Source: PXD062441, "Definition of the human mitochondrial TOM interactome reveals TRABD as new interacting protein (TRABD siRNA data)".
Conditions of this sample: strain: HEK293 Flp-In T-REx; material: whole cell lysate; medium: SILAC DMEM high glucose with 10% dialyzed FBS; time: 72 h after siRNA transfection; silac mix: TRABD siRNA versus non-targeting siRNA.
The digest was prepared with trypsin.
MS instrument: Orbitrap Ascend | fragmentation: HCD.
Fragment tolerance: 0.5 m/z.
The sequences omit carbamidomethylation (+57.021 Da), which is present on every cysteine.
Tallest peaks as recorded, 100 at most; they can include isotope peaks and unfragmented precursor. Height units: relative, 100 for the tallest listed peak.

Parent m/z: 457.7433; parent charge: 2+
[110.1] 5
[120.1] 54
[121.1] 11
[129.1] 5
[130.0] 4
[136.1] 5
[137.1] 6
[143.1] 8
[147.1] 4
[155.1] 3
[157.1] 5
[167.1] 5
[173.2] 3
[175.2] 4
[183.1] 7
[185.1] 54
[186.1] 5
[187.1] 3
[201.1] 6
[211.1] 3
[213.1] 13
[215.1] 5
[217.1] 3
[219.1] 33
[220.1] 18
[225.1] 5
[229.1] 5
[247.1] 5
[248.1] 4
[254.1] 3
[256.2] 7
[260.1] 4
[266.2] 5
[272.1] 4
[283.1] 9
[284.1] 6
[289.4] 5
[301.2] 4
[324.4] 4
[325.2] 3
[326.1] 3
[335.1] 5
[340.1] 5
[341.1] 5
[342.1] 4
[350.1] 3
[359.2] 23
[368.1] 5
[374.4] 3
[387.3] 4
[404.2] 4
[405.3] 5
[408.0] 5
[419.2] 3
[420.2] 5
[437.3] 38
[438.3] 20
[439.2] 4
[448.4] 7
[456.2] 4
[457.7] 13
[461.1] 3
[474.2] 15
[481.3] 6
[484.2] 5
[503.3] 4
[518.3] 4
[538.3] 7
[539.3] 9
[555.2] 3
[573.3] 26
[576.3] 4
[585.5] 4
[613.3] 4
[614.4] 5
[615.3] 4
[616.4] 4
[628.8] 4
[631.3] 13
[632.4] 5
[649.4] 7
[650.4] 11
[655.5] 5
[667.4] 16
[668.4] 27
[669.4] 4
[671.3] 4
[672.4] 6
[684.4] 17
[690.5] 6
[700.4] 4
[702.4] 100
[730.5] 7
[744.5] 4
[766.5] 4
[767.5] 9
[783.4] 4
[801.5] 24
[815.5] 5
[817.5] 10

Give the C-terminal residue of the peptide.
It is arginine (R).

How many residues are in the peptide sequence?
It has 8 residues.

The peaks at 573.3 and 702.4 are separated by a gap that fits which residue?
Observed difference: 129.1. Matching residue: glutamate (E). Residue mass: 129.0.

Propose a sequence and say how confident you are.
{"LVEVDSSR(+10.01)": "99%"}

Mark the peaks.
y1-H2O 167.1; y1 or a2 185.1; b2 213.1; y2 272.1; y3 359.2; y4 474.2; b5-H2O 538.3; y5 573.3; y6-H2O 684.4; y6 702.4; b7 730.5; y7-H2O 783.4; y7 801.5